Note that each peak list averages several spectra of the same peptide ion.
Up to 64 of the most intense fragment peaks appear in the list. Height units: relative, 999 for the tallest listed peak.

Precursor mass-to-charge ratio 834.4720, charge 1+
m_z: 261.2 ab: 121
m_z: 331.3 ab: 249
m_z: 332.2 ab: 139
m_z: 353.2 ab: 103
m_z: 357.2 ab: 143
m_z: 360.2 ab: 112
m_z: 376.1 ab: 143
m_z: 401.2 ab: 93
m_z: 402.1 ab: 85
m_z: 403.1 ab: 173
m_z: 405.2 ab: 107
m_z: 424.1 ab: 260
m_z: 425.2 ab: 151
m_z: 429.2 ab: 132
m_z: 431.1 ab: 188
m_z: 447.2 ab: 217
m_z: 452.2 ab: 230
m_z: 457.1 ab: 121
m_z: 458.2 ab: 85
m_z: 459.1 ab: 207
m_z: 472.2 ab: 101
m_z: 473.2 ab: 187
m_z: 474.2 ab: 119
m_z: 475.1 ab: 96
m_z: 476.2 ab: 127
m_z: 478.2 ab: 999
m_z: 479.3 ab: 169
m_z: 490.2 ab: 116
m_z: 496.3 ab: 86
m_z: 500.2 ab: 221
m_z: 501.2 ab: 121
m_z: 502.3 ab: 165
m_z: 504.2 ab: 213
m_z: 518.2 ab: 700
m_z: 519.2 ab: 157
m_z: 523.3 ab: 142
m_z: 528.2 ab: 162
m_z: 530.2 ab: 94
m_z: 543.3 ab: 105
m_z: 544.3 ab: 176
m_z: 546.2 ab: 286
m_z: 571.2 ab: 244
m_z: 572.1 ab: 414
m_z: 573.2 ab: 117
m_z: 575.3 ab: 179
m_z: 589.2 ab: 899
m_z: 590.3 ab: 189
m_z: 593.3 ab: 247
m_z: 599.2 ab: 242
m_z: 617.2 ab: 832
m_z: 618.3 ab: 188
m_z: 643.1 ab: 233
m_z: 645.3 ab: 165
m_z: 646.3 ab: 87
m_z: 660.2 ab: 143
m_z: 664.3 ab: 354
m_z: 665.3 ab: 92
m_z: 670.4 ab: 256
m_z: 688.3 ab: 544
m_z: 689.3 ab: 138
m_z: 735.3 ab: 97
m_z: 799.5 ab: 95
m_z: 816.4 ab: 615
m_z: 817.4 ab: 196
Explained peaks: 357.2 is b4, 476.2 is a5, 478.2 is y4, 479.3 is y4 M+1, 504.2 is b5, 575.3 is y5-H2O, 589.2 is a6, 593.3 is y5, 599.2 is b6-H2O, 617.2 is b6, 618.3 is b6 M+1, 664.3 is y6, 665.3 is y6 M+1, 688.3 is b7, 689.3 is b7 M+1, 735.3 is y7, 816.4 is p-H2O
Proposed sequence: VAADFLAK
How sure: 99%
PTMs: none; Elemental formula: C39H63N9O11; Matched intensity: 43%; Backbone bonds with an ion: 7 of 7; Taxon: Escherichia coli; Residues the ladder does not order: none

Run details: organism=Escherichia coli. Fragmentation technique: CID. The fragment scans are low resolution (about ±0.5 m/z).